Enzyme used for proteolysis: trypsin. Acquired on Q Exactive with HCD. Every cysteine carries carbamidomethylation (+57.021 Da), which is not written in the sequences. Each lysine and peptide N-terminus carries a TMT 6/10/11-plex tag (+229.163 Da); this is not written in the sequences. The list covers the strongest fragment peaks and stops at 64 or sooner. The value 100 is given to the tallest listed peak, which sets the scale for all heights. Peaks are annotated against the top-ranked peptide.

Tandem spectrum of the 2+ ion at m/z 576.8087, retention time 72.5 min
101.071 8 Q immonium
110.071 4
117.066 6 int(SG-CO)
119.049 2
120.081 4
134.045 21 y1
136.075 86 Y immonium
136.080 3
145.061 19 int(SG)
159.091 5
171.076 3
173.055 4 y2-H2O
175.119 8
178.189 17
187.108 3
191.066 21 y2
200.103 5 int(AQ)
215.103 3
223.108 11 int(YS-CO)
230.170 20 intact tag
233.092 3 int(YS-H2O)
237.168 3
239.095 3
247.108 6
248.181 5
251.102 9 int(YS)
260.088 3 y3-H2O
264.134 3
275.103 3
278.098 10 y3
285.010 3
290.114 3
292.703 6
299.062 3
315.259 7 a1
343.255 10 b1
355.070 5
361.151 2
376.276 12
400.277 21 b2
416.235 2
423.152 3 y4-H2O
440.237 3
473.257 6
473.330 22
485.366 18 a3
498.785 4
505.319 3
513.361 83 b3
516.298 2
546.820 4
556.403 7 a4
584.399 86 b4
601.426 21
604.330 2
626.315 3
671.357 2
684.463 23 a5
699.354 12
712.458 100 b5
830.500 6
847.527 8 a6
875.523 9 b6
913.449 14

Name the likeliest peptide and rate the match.
IGLAQYSGD, probability 0.99

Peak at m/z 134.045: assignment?
Peak m/z 134.045 -> y1: the last residue (D), charge 1+.

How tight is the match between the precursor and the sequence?
Theoretical m/z = 576.8085, thus error = +0.3 ppm.

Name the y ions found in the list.
y1, y2 and y3.